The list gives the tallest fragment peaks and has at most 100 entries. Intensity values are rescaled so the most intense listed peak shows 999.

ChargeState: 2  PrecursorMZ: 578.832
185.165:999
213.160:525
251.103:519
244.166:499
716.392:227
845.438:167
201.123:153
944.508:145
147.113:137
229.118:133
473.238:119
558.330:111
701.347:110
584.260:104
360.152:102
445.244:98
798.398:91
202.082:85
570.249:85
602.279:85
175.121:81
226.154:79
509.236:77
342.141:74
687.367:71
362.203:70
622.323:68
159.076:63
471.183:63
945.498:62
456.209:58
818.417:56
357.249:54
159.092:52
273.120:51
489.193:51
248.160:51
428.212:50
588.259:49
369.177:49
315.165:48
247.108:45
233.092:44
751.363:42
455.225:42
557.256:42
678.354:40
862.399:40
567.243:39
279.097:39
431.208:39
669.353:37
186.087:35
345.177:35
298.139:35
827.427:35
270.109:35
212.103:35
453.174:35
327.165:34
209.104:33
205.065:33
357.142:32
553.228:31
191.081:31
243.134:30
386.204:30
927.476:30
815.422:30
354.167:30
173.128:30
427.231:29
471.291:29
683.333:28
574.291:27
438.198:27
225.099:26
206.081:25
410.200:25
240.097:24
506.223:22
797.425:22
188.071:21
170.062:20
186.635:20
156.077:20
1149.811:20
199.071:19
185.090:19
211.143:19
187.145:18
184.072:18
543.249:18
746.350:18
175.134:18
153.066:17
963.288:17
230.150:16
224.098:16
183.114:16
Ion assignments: 147.11 y1, 185.17 a2, 213.16 b2, 226.15 y2-H2O, 244.17 y2, 273.12 internal-ASN, 315.17 internal-SNI, 357.25 y3, 360.15 internal-SASN, 386.20 internal-ASNI, 471.29 y4, 558.33 y5, 716.39 y7, 827.43 y8-H2O, 845.44 y8, 927.48 y9-NH3, 944.51 y9
Proposed peptide: VIVESASNIPK (0.99)
PTMs: none | Cleavages seen: 8 of 10 | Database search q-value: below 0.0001 | Taxon: Homo sapiens

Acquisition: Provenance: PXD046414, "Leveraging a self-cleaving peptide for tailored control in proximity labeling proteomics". Taxonomy: Homo sapiens. Sample conditions: material: cells; extract: streptavidin pull-down of biotinylated proteins. Protein cleavage by trypsin. Mass spectrometer used: Q Exactive HF. Note that fragments of known charge are reported as if singly charged.